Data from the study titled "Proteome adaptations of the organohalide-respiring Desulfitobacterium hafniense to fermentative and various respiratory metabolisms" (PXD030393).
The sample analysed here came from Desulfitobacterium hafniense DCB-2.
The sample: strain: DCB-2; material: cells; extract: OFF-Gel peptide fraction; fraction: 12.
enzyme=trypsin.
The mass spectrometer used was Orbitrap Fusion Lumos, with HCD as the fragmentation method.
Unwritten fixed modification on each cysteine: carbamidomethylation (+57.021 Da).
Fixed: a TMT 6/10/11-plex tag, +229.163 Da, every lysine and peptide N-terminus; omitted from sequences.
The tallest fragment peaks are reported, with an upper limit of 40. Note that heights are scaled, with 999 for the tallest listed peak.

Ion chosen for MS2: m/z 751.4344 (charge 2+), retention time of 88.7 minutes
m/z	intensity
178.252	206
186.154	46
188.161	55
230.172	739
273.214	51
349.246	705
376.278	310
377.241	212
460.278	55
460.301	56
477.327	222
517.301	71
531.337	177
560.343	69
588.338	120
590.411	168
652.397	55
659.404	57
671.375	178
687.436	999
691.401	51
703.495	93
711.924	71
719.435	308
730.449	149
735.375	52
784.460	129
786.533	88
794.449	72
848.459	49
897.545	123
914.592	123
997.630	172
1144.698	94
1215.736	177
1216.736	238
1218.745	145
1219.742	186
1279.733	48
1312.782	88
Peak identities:
376.28,y1 +K
477.33,y2 +T
590.41,y3 +L
703.50,y4 +I
377.24,b1 +F
460.30,y2-17
786.53,y5-64
914.59,y7-64
460.28,b2-64
517.30,b3-64
588.34,b4-64
735.38,b5-64
848.46,b6-64
349.25,a1
719.44,prec-64(2+)
230.17,cleaved tag
Peptide candidates:
1) FM(+15.99)GAM(+15.99)ILTK - 99%
Modifications: oxidation on M2 and oxidation on M5
Molecular formula: C62[13C]8H118N12[15N]2O17S2
Precursor error: +6.2 ppm
Share of listed intensity explained: 48%
Cleavages seen: 5 of 8